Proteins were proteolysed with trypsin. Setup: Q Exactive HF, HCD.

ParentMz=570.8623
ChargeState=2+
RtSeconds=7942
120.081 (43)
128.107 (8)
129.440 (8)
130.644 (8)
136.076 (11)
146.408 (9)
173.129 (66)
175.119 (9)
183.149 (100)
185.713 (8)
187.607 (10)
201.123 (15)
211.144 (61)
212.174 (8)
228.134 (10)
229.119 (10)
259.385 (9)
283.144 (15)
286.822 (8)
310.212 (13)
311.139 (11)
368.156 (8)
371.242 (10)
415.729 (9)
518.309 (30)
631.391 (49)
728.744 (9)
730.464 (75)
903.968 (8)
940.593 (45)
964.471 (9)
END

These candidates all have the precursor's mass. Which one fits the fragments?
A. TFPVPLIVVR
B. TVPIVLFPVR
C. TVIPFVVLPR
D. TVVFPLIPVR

TVPIVLFPVR (B). b and y ions that find a matching peak: 1 for A, 7 for B, 4 for C and 4 for D.

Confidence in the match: 0.99
Fragment ions: 175.119 (y1), 371.242 (y3), 518.309 (y4), 631.391 (y5), 730.464 (y6), 940.593 (y8), 201.123 (b2), 173.129 (a2), 183.149 (int. PI-28), 211.144 (int. PI), 310.212 (int. VPI), 120.081 (immonium F)